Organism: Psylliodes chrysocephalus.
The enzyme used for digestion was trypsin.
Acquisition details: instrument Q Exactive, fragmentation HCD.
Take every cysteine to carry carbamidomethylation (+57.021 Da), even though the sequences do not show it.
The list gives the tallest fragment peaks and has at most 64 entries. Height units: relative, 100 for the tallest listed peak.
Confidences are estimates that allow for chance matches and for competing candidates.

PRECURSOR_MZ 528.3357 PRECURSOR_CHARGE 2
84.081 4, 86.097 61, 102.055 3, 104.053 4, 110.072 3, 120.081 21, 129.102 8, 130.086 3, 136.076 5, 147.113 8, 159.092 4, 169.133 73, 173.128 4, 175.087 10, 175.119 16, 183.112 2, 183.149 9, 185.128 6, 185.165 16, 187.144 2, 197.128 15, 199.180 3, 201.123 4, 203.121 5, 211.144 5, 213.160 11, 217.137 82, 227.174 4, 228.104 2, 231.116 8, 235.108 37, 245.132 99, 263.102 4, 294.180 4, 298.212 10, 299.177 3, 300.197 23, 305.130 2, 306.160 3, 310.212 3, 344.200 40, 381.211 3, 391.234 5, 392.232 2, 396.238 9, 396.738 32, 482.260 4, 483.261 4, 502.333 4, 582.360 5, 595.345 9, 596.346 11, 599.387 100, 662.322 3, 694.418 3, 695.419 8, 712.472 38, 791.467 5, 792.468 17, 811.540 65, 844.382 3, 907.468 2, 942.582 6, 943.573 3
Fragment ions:
175.119 → y1+
502.333 → y4+
599.387 → y5+
300.197 → y5++
712.472 → y6+
811.540 → y7+
942.582 → y8+
245.132 → b2+
344.200 → b3+
582.360 → y5-NH3+
217.137 → a2+
183.149 → int(LP-CO)
185.165 → int(VL-CO)
199.180 → int(II-CO)
203.121 → int(MV-CO)
211.144 → int(LP)
213.160 → int(VL)
227.174 → int(II)
231.116 → int(MV)
310.212 → int(VLP)
86.097 → imm L/I
104.053 → imm M
Sequence: LMVLPTIIR - 0.99
Chemical formula: C49H90N12O11S
Mass error: -0.4 ppm
Share of listed intensity explained: 63%
Further peaks fit a co-eluting peptide: DFPVITSFK, 2+, precursor 527.28. Ions: y1+ 147.113, b2+ 263.102, y2+ 294.180, y3+ 381.211, y4+ 482.260, y5+ 595.345, y6+ 694.418, y7+ 791.467